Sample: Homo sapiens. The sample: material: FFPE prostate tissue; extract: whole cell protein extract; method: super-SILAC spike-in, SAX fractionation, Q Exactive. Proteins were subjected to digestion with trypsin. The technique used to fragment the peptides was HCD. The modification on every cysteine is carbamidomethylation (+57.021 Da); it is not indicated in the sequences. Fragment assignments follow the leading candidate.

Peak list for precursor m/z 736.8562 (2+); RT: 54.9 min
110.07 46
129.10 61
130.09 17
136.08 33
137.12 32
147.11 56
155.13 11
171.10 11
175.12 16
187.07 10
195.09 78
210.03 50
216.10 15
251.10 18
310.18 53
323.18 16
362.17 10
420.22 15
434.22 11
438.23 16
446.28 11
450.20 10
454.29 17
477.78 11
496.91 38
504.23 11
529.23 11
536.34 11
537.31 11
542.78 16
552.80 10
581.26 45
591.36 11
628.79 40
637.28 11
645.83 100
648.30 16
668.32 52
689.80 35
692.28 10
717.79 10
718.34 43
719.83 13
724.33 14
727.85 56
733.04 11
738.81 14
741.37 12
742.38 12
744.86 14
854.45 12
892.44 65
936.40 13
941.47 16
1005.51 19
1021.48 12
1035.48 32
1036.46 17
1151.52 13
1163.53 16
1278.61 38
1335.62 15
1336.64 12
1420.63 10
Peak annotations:
147.11,y1 +K
310.18,y2 +Y
438.23,y3 +Q
537.31,y4 +V
892.44,y7 +PEE
1021.48,y8 +E
1278.61,y10 +KE
1335.62,y11 +G
668.32,y11²⁺
195.09,b2 +HG
323.18,b3 +K
581.26,b5 +EE
936.40,b8 +PEE
1035.48,b9 +V
1163.53,b10 +Q
129.10,y1-H2O
130.09,y1-NH3
420.22,y3-H2O
727.85,parent-H2O²⁺
110.07,H immonium
136.08,Y immonium
Best candidate: HGKEEPEEVQYK
Confidence: secure, 99%
Mods: none
Matched intensity: 48%
Bonds covered: 9 of 11
Protein match: Focadhesin (FOCAD, Q5VW36)
Residues: 918-929
Taxon: Homo sapiens
Measured neutral mass: 1471.698 Da
Order taken from the database: P6-E8